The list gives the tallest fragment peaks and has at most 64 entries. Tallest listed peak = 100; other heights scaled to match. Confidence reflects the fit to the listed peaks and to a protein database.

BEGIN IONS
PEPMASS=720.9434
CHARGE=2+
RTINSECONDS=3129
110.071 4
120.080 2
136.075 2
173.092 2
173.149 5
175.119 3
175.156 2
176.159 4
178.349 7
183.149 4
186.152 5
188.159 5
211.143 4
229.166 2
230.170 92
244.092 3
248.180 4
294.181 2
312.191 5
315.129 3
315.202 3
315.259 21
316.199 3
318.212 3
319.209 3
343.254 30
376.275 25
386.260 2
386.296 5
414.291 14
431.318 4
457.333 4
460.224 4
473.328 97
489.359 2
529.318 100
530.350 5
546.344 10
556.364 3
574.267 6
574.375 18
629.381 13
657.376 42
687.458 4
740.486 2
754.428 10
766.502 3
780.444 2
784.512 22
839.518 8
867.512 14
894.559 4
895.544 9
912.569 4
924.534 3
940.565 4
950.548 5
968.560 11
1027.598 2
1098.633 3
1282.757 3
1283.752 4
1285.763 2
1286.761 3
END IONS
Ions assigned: 529.318 (b3); 473.328 (y2); 230.170 (tag ion); 657.376 (b4); 343.254 (b1); 376.275 (y1); 784.512 (y5); 315.259 (a1); 574.375 (y3); 414.291 (b2); 867.512 (b6); 629.381 (a4); 968.560 (b7); 754.428 (b5); 895.544 (y6-NH3); 839.518 (a6); 312.191 (int(PLT)); 386.296 (a2); 950.548 (b7-H2O); 687.458 (y4); 940.565 (a7); 183.149 (int(PL-CO)); 211.143 (int(PL)); 912.569 (y6); 894.559 (y6-H2O); 1098.633 (y8); 315.129 (int(ADQ)); 556.364 (y3-H2O); 244.092 (int(DQ)); 766.502 (y5-H2O); 294.181 (int(PLT-H2O)); 1027.598 (y7)
Best hit: [TMT6plex]-LADQPLTPK[TMT6plex]
Chance of being right: 0.99
Modified residues: a TMT 6/10/11-plex tag on the N-terminus and a TMT 6/10/11-plex tag on K9 | Error: -2.2 ppm | Intensity explained: 84% | Backbone bonds with an ion: 8 of 8 | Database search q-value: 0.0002 | From protein: Ubiquitin-like protein 7 (UBL7, Q96S82) | Protein's organism: Homo sapiens | Residues whose order the peaks leave open: none

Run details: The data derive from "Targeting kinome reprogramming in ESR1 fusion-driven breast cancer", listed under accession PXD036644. The study's record names Homo sapiens and Mus musculus. Protease used: trypsin. Fragmentation: HCD; instrument: LTQ Orbitrap.